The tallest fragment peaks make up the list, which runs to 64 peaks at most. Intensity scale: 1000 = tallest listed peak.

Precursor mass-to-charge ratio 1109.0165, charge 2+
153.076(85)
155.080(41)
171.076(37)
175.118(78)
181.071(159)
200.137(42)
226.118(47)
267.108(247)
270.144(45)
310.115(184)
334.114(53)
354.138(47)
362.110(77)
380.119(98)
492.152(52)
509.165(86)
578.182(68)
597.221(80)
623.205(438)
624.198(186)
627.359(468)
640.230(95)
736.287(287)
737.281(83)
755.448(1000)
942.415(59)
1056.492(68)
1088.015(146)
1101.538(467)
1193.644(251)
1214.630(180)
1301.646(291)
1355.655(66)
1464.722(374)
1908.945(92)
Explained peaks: 175.118 y1 +R; 627.359 y5; 755.448 y6 +K; 1101.538 y9 +AC(cam)D; 1214.630 y10 +I; 1301.646 y11 +S; 1464.722 y12 +Y; 181.071 b1 +(carb)-H; 310.115 b2 +E; 640.230 b5 +SEN; 623.205 b5-NH3; 736.287 b6-NH3; 153.076 a1; 226.118 int(PQ)
Candidate: (carb)-HESENLYSIAC(cam)DKPQQVR 90%
Precursor error: -4.3 ppm
Matched intensity: 68%
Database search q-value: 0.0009
Protein: Collagen alpha-2(VI) chain (COL6A2, P12110)
Protein positions: 767-784
Order taken from the database: S3-N5, A10-D12, P14-V17

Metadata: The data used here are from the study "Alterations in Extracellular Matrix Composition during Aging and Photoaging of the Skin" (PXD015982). Organism(s): Homo sapiens. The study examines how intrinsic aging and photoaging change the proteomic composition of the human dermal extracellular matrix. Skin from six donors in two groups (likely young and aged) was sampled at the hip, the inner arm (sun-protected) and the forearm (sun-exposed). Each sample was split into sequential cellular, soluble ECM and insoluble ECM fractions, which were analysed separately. Sample conditions: material: skin, hip. Digestion protease: trypsin. The spectra were recorded on LTQ Orbitrap Velos.